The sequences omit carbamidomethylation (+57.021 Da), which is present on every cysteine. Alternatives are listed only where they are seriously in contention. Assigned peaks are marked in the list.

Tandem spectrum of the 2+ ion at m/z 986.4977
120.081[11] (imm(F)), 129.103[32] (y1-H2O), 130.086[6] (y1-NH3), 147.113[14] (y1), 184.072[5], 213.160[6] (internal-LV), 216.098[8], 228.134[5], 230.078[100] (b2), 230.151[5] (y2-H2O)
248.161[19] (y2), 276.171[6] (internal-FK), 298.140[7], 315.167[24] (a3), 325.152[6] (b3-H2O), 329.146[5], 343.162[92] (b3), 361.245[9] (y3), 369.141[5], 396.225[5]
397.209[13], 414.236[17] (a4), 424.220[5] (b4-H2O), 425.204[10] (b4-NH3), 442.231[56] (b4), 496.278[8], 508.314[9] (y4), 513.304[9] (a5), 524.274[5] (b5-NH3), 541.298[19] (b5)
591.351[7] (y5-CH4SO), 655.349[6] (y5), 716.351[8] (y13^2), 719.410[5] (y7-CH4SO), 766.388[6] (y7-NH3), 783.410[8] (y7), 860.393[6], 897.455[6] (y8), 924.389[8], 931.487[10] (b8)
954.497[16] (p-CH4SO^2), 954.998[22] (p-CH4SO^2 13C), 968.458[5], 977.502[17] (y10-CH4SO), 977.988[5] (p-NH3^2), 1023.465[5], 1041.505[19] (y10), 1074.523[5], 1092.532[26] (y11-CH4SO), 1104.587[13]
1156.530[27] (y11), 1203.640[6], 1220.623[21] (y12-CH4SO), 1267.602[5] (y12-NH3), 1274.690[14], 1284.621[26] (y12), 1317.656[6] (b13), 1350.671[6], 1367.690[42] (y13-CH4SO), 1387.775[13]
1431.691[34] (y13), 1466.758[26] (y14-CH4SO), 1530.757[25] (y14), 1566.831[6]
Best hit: NN[Deamidated]LVVFKDGSNGAM[Oxidation]FLTK - fairly high, 90%; N[Deamidated]NLVVFKDGSNGAM[Oxidation]FLTK - very low, 10%
The site of the modification is ambiguous.
Monoisotopic mass: 1970.9772 Da
Mass error: +1.9 ppm
Matched intensity: 85%
Cleavages seen: 14 of 17
Neutral mass: 1970.981 Da

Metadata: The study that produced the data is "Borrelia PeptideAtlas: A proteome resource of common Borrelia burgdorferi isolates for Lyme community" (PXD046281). The sample originates from Borreliella burgdorferi. Experimental condition: run type: fraction series; strain: B31-5A4; extract: total proteome, high pH reversed-phase fractionation; fraction: fraction 10.